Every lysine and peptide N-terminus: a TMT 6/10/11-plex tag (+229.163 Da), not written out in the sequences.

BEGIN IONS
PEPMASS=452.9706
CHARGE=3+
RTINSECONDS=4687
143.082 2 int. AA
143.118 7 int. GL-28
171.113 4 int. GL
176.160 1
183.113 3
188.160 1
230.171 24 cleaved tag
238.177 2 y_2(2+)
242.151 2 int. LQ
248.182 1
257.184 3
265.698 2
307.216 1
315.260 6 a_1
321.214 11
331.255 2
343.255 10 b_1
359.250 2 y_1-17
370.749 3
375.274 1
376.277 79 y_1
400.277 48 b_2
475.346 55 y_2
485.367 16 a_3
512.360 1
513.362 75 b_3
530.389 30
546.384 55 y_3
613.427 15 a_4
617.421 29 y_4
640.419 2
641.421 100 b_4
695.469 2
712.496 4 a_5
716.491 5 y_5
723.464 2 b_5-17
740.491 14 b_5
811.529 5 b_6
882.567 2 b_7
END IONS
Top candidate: IGLQVAAVK (0.99)
Modified residues: only the fixed ones; Bond coverage: 8 of 8; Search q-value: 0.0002; From protein: Heat shock protein 60A (Hsp60A, O02649); Protein's organism: Drosophila melanogaster

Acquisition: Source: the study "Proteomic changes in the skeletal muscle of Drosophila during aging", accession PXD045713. The sample was sourced from Drosophila melanogaster. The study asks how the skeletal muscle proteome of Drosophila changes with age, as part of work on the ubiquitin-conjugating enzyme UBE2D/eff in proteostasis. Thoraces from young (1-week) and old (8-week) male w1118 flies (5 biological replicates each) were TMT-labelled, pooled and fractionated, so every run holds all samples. Conditions of this sample: run type: fraction series; strain: w1118; material: thorax (skeletal muscle), male; mixed conditions: age 1 week and 8 weeks; fraction: 12. The sample was digested using trypsin. Fragmentation was carried out by HCD, with Orbitrap Fusion as the instrument.